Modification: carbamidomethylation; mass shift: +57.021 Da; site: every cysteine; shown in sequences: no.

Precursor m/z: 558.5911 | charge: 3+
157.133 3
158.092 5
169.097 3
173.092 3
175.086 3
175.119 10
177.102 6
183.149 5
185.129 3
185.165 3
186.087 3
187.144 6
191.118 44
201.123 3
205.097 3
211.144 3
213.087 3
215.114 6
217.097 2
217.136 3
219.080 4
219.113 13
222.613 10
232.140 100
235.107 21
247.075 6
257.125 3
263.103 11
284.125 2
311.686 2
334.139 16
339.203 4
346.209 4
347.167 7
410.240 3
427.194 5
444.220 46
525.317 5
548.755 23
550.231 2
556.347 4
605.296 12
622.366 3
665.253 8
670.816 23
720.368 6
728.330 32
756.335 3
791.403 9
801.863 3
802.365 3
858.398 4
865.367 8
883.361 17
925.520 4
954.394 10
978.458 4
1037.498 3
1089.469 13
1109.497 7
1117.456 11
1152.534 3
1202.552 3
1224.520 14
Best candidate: AFDMLPADAYLPDGR and a sodium ion in place of a proton (+21.982 Da), position not fixed by the fragments
Match probability: 90%
Close rivals: none close
Interpreted peaks: y1 at 175.119, y2 at 232.140, y3 at 347.167, y4 at 444.220, y4 2+ at 222.613, y6 at 720.368, y7 at 791.403, y10 2+ at 548.755, y11 2+ at 605.296, y12 2+ at 670.816, y13 2+ at 728.330, y14 2+ at 801.863, b2 at 219.113, b3 at 334.139, b8 at 883.361, b9 at 954.394, b10 at 1117.456, y1-NH3 at 158.092, y2-NH3 at 215.114, y4-NH3 at 427.194, a2 at 191.118, a10 at 1089.469, internal PA at 169.097, internal LP-CO at 183.149, internal LP at 211.144, internal PD at 213.087, internal DM-CO at 219.080, internal AY at 235.107, internal DM at 247.075, internal FD at 263.103, y14 2+ 13C at 802.365

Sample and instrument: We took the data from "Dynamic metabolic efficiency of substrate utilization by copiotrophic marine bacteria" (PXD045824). The study's record names Alteromonas macleodii and Ruegeria pomeroyi DSS-3. Conditions of this sample: strain: DSS-3; material: cells; medium: acetate. Proteolysis: trypsin. Run on Orbitrap Fusion.